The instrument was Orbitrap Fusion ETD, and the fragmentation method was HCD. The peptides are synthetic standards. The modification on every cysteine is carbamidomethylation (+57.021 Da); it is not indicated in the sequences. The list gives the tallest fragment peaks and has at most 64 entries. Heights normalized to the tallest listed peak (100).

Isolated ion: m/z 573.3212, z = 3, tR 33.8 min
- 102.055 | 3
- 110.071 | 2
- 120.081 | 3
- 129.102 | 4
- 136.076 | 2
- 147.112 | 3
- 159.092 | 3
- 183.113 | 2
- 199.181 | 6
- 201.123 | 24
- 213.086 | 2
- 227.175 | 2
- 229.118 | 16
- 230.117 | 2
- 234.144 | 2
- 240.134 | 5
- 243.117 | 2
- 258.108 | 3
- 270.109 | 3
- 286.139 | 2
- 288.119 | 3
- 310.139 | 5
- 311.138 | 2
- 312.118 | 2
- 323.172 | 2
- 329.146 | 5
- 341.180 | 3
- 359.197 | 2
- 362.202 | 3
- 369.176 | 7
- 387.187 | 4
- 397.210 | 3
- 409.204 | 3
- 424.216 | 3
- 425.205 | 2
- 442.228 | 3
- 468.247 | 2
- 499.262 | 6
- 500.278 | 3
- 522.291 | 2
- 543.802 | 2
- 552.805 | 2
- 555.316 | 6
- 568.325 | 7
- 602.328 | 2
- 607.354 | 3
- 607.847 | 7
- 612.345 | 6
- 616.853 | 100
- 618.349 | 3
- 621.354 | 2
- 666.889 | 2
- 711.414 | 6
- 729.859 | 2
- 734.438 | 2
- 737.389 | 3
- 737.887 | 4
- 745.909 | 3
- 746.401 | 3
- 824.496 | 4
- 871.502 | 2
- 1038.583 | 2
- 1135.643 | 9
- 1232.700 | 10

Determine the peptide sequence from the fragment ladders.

The neutral mass of the precursor (m/z 573.3212, 3+) is 1716.942 Da.

y ladder from the C-terminus, baseline water + proton = 19.018:
y1 147.112: +128.094 = K
y2 234.144: +87.032 = S
y3 362.202: +128.058 = Q
y4 499.262: +137.060 = H
y5 612.345: +113.083 = L/I
y6 711.414: +99.069 = V
y7 824.496: +113.082 = L/I
y9 1038.583: +214.087 = a gap that could be D + V
y10 1135.643: +97.060 = P
y11 1232.700: +97.057 = P
From the end of the y ladder to the whole peptide (MH+): 485.25 = a gap (residues unknown)

b ions read from the N-terminal end; the starting point is a proton (1.007):
b2 229.118: +228.111 = a gap that could be D + L/I, or E + V, or M + P
b3 286.139: +57.021 = G
b4 387.187: +101.048 = T

Joining the ladders at b 387.187 and y 1232.700: 99.07 = V

Together the steps give [228.111]GTVPP[214.087]LVLHQSK, with each open stretch written as its mass. L stands for leucine or isoleucine, which have the same mass.

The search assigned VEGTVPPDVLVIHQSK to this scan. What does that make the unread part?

228.111 = VE (calculated 228.111)
214.087 = DV (calculated 214.095)
Calculated mass 1716.941 Da; observed 1716.942 Da.

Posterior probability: 99%
Peak assignments: 147.112 is y1 +K | 234.144 is y2 +S | 362.202 is y3 +Q | 499.262 is y4 +H | 612.345 is y5 +I | 711.414 is y6 +V | 824.496 is y7 +L | 1038.583 is y9 +DV | 1135.643 is y10 +P | 568.325 is y10++ | 1232.700 is y11 +P | 616.853 is y11++ | 229.118 is b2 +VE | 286.139 is b3 +G | 387.187 is b4 +T | 129.102 is y1-H2O | 607.847 is y11-H2O++ | 369.176 is b4-H2O | 468.247 is b5-H2O | 201.123 is a2 | 359.197 is a4 | 213.086 is PD internal | 270.109 is EGT-H2O internal | 288.119 is EGT internal | 310.139 is PPD internal | 409.204 is VPPD internal | 522.291 is PPDVL internal | 621.354 is PPDVLV internal | 102.055 is immonium E | 110.071 is immonium H | 230.117 is b2 iso1 | 311.138 is PPD internal iso1